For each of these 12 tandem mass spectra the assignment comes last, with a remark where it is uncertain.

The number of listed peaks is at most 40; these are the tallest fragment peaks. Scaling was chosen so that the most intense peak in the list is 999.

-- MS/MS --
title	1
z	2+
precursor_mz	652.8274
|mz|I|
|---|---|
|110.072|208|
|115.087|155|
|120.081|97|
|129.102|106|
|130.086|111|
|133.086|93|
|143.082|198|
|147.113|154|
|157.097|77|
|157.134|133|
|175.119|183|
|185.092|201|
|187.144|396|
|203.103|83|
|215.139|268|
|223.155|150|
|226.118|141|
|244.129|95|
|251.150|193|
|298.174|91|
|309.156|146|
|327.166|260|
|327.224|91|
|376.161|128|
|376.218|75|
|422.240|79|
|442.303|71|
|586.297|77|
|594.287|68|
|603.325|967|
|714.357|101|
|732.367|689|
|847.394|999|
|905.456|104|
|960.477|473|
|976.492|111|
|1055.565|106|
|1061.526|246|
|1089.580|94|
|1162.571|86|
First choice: AATTLDEPIW[Dioxidation]R
Confidence in the match: 90%
Runners-up: none close
Error: -0.4 ppm
Peak assignments: 115.087: a2, 143.082: b2, 175.119: y1, 185.092: int TT-H2O, 187.144: int TL-CO, 203.103: int TT, 215.139: int TL, 226.118: b3-H2O, 244.129: b3, 327.166: b4-H2O, 376.161: y2-NH3, 586.297: y4-NH3, 603.325: y4, 714.357: y5-H2O, 732.367: y5, 847.394: y6, 960.477: y7, 1061.526: y8, 1162.571: y9

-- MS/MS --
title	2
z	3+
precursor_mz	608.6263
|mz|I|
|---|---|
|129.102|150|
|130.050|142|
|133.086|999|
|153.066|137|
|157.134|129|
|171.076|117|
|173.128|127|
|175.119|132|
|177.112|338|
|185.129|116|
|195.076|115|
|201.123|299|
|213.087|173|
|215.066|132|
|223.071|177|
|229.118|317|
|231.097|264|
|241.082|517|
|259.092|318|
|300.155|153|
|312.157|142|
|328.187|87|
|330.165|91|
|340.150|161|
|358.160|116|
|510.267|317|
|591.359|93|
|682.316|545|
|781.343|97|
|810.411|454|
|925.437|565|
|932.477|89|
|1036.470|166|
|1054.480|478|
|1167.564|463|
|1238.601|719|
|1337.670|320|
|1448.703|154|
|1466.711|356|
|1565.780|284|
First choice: [Acetyl]-DTVEVALEDKGDSTFR
Confidence in the match: 80%
Runners-up: none close
Peak assignments: 130.050: a1, 157.134: int AL-CO, 173.128: int TV-CO, 175.119: y1, 185.129: int AL, 201.123: int TV, 229.118: int VE, 231.097: a2, 241.082: b2-H2O, 259.092: b2, 300.155: int EVA, 328.187: int VEV, 330.165: a3, 340.150: b3-H2O, 358.160: b3, 510.267: y4, 682.316: y6, 810.411: y7, 925.437: y8, 1036.470: y9-H2O, 1054.480: y9, 1167.564: y10, 1238.601: y11, 1337.670: y12, 1448.703: y13-H2O, 1466.711: y13, 1565.780: y14

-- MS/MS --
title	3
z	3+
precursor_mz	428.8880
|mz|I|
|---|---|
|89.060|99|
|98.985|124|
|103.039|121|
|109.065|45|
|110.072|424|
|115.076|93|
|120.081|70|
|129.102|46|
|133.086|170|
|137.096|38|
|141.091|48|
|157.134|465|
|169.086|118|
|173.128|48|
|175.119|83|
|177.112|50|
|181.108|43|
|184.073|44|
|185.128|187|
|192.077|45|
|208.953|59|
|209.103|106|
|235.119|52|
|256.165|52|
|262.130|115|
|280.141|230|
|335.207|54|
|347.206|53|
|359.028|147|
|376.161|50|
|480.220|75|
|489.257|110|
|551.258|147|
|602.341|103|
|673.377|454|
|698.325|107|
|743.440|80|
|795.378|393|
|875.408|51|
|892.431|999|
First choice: LAAHPPFASW[Dioxidation]R
Confidence in the match: 90%
Runners-up: none close
Error: +0.8 ppm
Peak assignments: 110.072: immonium H, 120.081: immonium F, 157.134: a2, 175.119: y1, 181.108: int AH-CO, 185.128: b2, 209.103: int AH, 235.119: int HP, 256.165: b3, 280.141: int AAH, 376.161: y2-NH3, 480.220: y3, 551.258: y4, 698.325: y5, 795.378: y6, 875.408: y7-NH3, 892.431: y7

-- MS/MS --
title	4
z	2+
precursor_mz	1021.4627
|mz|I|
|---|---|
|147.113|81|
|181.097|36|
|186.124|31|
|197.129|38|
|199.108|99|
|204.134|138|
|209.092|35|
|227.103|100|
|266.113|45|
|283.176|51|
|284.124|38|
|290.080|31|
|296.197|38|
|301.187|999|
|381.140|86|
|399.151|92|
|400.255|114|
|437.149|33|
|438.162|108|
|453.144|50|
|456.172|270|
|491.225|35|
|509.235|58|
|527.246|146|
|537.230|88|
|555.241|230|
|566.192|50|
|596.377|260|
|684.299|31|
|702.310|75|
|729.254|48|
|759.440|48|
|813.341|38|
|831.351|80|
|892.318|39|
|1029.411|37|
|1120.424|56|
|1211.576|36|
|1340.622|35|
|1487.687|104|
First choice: [Delta:H(2)C(2)]-EAGDGVFEC[Carbamidomethyl]EYYPVVPGK
Confidence in the match: 75%
Runners-up: none close
Peak assignments: 147.113: y1, 186.124: y2-H2O, 197.129: int PV, 199.108: a2, 204.134: y2, 209.092: b2-H2O, 227.103: b2, 266.113: b3-H2O, 283.176: y3-H2O, 284.124: b3, 290.080: int EC[Carbamidomethyl], 296.197: int PVV, 301.187: y3, 381.140: b4-H2O, 399.151: b4, 400.255: y4, 437.149: int FEC[Carbamidomethyl], 438.162: b5-H2O, 453.144: int C[Carbamidomethyl]EY, 456.172: b5, 527.246: a6, 537.230: b6-H2O, 555.241: b6, 566.192: int FEC[Carbamidomethyl]E, 596.377: y6, 684.299: b7-H2O, 702.310: b7, 759.440: y7, 813.341: b8-H2O, 831.351: b8, 1120.424: b10, 1211.576: y10, 1340.622: y11, 1487.687: y12

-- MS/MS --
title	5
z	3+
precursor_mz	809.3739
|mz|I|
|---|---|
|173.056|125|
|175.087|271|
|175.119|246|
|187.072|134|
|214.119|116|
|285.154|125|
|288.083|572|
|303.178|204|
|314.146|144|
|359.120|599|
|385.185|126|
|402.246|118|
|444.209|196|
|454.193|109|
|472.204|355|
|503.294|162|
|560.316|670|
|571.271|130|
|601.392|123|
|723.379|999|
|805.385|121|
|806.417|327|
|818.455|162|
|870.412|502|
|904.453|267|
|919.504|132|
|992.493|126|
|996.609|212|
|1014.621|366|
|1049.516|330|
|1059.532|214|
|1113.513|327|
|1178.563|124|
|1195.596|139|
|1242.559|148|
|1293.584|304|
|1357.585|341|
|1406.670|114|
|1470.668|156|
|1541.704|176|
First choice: DGDAIVNAQAIDEGWM[Oxidation]YGTVQR with an M+1 precursor
Confidence in the match: 95%
Runners-up: none close
Peak assignments: 173.056: b2, 175.119: y1, 187.072: int DA, 214.119: int VN, 285.154: int VNA, 288.083: b3, 303.178: y2, 314.146: int NAQ, 359.120: b4, 385.185: int NAQA, 402.246: y3, 444.209: a5, 454.193: b5-H2O, 472.204: b5, 503.294: y4, 560.316: y5, 571.271: b6, 723.379: y6, 806.417: y7-CH4SO, 870.412: y7, 992.493: y8-CH4SO, 1049.516: y9-CH4SO, 1113.513: y9, 1178.563: y10-CH4SO, 1242.559: y10, 1293.584: y11-CH4SO, 1357.585: y11, 1406.670: y12-CH4SO, 1470.668: y12, 1541.704: y13

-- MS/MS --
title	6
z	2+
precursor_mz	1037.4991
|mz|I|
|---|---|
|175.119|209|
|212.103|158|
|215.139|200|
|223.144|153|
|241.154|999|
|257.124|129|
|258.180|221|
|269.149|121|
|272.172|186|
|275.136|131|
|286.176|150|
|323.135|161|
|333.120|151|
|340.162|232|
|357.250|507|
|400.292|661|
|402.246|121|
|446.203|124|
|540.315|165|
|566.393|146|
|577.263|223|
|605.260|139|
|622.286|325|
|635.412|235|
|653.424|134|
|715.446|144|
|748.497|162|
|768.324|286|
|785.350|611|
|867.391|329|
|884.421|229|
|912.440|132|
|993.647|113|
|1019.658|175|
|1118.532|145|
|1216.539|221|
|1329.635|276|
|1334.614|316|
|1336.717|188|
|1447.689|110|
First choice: [Delta:H(2)C(2)]-ELETQISELQEDLESER
Confidence in the match: 35%
Runners-up: ENPTTFM[Oxidation]GHYLHEVARR (confidence 15%)
Peak assignments (first sequence): 175.119: y1, 241.154: a2, 269.149: b2, 1118.532: y9, 1334.614: y11, 1447.689: y12

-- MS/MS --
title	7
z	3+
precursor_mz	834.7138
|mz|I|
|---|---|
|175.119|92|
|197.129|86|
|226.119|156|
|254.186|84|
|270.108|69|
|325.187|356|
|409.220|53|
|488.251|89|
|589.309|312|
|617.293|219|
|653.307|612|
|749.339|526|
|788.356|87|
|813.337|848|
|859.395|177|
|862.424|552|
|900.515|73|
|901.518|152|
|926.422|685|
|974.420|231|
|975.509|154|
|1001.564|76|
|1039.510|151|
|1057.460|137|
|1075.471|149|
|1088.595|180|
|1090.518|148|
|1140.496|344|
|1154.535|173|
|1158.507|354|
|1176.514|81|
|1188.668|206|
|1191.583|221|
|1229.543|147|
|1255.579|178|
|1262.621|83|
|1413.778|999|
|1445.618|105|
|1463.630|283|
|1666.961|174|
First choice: PVQYEGGGADTTATDIIC[Carbamidomethyl]PM[Oxidation]YAR
Confidence in the match: 85%
Runners-up: PVQYEGGGADTTATDIIC[Carbamidomethyl]P[Oxidation]MYAR (confidence 10%)
Error: -0.3 ppm
Peak assignments (first sequence): 175.119: y1, 197.129: b2, 325.187: b3, 409.220: y3, 488.251: b4, 589.309: y5-CH4SO, 617.293: b5, 653.307: y5, 749.339: y6-CH4SO, 788.356: b8, 813.337: y6, 859.395: b9, 862.424: y7-CH4SO, 926.422: y7, 974.420: b10, 975.509: y8-CH4SO, 1039.510: y8, 1057.460: b11-H2O, 1075.471: b11, 1154.535: y9, 1158.507: b12-H2O, 1176.514: b12, 1191.583: y10-CH4SO, 1229.543: b13-H2O, 1255.579: y10, 1262.621: y11-CH4SO, 1445.618: b15-H2O, 1463.630: b15

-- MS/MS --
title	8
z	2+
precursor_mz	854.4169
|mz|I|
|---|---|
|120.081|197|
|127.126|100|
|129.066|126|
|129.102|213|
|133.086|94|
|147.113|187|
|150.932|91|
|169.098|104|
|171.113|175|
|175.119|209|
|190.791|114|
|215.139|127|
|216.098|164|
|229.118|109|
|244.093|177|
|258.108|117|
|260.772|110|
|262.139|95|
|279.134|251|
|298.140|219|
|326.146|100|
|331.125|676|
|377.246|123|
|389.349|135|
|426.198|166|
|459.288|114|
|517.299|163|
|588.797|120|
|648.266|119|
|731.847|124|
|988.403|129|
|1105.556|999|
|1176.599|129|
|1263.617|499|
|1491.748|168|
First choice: SQDLSAPAEQYLQEK with an M+1 precursor
Confidence in the match: 99%
Runners-up: none close
Peak assignments: 129.102: y1-H2O, 147.113: y1, 169.098: int AP, 216.098: b2, 229.118: int DL, 244.093: int QD, 258.108: int EQ, 298.140: int PAE, 331.125: b3, 426.198: b4-H2O, 517.299: y4, 588.797: y10^2, 1105.556: y9, 1176.599: y10, 1263.617: y11, 1491.748: y13

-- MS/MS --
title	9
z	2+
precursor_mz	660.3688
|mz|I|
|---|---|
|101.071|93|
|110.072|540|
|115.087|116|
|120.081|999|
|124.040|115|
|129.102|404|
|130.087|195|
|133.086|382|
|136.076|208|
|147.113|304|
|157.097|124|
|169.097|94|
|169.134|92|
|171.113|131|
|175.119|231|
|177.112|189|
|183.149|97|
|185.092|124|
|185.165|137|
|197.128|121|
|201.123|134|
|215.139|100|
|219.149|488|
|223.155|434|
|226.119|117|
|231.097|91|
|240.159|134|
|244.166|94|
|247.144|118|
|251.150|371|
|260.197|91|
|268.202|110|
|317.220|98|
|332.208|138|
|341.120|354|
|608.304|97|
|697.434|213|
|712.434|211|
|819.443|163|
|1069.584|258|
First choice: unassigned

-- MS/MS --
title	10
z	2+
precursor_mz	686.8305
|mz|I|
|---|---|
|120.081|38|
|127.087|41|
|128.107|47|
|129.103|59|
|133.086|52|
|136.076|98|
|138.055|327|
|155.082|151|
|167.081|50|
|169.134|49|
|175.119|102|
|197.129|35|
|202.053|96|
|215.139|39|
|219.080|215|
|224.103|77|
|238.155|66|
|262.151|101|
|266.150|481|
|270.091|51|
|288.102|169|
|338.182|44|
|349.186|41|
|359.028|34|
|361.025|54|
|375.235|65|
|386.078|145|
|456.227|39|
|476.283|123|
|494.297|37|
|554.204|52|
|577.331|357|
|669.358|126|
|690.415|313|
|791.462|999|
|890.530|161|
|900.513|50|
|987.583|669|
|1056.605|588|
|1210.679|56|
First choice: AM[Oxidation]S[Phospho]PVTITTISR
Confidence in the match: 99%
Runners-up: none close
Error: -0.3 ppm
Peak assignments: 155.082: b2-CH4SO, 169.134: int PV-CO, 175.119: y1, 197.129: int PV, 215.139: int TI, 219.080: b2, 262.151: y2, 288.102: b3-H3PO4, 375.235: y3, 386.078: b3, 476.283: y4, 494.297: y9^2, 577.331: y5, 690.415: y6, 791.462: y7, 890.530: y8, 987.583: y9, 1056.605: y10-H3PO4

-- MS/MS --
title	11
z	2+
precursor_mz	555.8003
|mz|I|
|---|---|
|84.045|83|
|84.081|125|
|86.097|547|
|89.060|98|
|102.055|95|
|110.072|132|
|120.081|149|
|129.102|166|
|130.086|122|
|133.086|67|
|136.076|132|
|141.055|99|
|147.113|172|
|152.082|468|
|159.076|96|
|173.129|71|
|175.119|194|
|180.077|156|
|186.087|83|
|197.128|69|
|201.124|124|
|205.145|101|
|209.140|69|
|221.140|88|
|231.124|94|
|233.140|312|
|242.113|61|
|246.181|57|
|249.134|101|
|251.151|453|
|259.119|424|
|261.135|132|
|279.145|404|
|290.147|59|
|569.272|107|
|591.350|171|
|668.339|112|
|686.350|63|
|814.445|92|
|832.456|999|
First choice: [Acetyl]-HVPGSPFTVK
Confidence in the match: 85%
Runners-up: none close
Error: -0.8 ppm
Peak assignments: 84.081: immonium K-NH3, 110.072: immonium H, 120.081: immonium F, 129.102: y1-H2O, 130.086: y1-NH3, 147.113: y1, 152.082: a1, 173.129: int TV-CO, 180.077: b1, 197.128: int VP, 201.124: int TV, 242.113: int PGS, 246.181: y2, 251.151: a2, 261.135: b2-H2O, 279.145: b2, 591.350: y5, 814.445: y8-H2O, 832.456: y8

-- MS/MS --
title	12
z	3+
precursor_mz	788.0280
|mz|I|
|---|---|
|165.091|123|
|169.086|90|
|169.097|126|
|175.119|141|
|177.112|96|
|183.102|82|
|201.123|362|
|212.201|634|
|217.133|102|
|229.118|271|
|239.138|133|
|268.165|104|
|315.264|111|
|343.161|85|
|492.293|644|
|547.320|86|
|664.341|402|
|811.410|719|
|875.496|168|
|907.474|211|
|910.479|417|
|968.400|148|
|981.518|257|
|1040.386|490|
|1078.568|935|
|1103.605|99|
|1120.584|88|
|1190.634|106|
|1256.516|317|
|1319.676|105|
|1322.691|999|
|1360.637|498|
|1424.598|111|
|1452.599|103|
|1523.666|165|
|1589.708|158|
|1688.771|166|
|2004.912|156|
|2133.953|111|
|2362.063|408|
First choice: VEESTQVGGDPFPAVFGDFLGR plus a calcium ion in place of two protons (+37.947 Da), site not determined
Confidence in the match: 90%
Runners-up: none close
Peak assignments: 169.097: int PA, 175.119: y1, 201.123: a2, 229.118: b2, 268.165: int PAV, 492.293: y4, 664.341: y6, 811.410: y7, 910.479: y8, 981.518: y9, 1040.386: b10, 1078.568: y10, 1322.691: y12, 1424.598: a14, 1452.599: b14, 1589.708: y15, 1688.771: y16, 2004.912: y19, 2133.953: y20, 2362.063: p

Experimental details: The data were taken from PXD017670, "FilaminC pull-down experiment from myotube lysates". Species in the dataset: Homo sapiens and Mus musculus. Digest: trypsin. Instrument = Q Exactive. Peaks come from MaxQuant's processed lists, in which most multiply charged fragments are given as 1+.